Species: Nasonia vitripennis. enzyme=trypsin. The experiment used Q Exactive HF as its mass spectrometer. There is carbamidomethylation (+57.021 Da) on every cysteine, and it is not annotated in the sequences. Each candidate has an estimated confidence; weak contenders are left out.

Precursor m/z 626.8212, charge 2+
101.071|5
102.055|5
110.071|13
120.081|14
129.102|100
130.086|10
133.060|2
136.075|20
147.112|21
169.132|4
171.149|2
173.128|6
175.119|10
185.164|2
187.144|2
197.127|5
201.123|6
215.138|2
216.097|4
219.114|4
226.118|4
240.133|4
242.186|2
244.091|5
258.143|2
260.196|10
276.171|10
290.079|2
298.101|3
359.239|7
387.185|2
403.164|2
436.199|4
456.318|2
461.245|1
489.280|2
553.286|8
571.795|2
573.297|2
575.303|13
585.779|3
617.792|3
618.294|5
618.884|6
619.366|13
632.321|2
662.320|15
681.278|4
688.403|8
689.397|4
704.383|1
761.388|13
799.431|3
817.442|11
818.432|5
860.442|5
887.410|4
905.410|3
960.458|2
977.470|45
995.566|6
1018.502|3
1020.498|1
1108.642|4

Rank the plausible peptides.
FKCEITDLAR - very high, 99%

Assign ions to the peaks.
175.119 → y1
359.239 → y3
688.403 → y6
817.442 → y7
977.470 → y8
553.286 → y9^2+
276.171 → b2
436.199 → b3
799.431 → y7-H2O
960.458 → y8-NH3
403.164 → internal CEI
102.055 → imm E
120.081 → imm F

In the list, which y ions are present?
y1, y3, y6, y7, y8 and y9.